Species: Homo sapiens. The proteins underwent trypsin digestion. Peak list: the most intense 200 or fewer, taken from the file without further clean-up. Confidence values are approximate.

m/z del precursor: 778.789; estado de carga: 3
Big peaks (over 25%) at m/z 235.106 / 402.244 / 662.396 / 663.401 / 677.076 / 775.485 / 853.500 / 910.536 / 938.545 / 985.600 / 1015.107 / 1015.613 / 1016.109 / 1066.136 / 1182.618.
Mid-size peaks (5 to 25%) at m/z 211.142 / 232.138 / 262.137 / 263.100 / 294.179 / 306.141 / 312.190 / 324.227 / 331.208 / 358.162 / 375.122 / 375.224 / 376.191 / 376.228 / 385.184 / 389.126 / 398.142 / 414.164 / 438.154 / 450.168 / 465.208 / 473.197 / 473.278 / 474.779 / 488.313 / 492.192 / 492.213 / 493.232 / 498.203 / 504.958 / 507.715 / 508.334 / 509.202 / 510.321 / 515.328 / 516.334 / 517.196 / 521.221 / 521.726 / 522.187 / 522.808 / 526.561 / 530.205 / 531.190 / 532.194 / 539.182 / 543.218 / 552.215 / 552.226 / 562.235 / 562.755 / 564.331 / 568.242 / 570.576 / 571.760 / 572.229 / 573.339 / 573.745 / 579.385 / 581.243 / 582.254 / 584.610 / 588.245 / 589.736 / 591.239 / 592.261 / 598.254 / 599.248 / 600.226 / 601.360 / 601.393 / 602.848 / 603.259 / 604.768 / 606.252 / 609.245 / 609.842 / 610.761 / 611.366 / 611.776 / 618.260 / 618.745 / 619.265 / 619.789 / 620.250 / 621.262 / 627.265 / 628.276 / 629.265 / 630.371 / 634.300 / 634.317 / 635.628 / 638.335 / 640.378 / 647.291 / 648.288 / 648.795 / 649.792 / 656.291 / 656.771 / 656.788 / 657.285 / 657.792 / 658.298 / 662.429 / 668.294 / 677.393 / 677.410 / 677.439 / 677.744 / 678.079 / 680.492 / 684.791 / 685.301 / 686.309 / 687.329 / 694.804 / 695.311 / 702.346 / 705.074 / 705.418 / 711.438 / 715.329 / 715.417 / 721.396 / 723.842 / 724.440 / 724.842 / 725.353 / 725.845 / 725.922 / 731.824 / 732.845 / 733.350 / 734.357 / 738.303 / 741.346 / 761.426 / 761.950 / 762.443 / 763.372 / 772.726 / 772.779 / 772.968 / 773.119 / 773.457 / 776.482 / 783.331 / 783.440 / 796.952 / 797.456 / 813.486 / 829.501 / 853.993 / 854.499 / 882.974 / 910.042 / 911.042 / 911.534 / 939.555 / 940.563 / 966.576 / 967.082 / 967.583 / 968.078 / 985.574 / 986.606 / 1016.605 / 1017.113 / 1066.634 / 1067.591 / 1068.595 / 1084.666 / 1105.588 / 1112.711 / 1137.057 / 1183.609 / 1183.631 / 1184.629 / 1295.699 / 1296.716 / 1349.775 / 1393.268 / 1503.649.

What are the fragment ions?
y2+ +DK (262.14), y3+ +L (375.22), y4+ +L (488.31), y5+ +I (601.39), y7+ +VE (829.50), y9+ +GV (985.60), y10+ +V (1084.67), y11++ +H (611.37), y14++ +TAG (725.92), y15++ +A (761.43), y16++ +A (796.95), y17++ +L (853.50), y18++ +I (910.04), y19++ +L (966.58), y20++ +P (1015.11), y20+++ (677.08), b3+ +GFT (306.14), b8+ (813.49), b10+ +AT (985.57), b14+ (1349.78), y11-NH3++ (602.85), b4-H2O+ (385.18), b7-H2O+ (724.44), precursor-H2O+++ (772.78), internal-TPL-H2O (294.18), internal-TPL (312.19), internal-PLI (324.23), internal-PLILAA (579.39), y3+ isotope (376.23), y20+++ isotope (677.41), y20+++ 2nd isotope (677.74), y20+++ 3rd isotope (678.08), precursor-H2O+++ isotope (773.12), precursor-H2O+++ 2nd isotope (773.46), y16++ isotope (797.46), y19++ isotope (967.08), y19++ 2nd isotope (967.58), y19++ 3rd isotope (968.08), y9+ isotope (986.61), y20++ isotope (1015.61), y20++ 2nd isotope (1016.11), y20++ 3rd isotope (1016.61)

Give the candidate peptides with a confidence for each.
GFTPLILAATAGHVGVVEILLDK
Posterior probability: 0.99
Likely co-fragmented peptide: DFLDEYIFLAVGR/2 at m/z 779.40, with y3+ (331.21), b3+ (376.19), y4+ (402.24), y5+ (515.33), y6+ (662.40), y7+ (775.49), y8+ (938.55), y9+ (1067.59), y10+ (1182.62), y11+ (1295.70)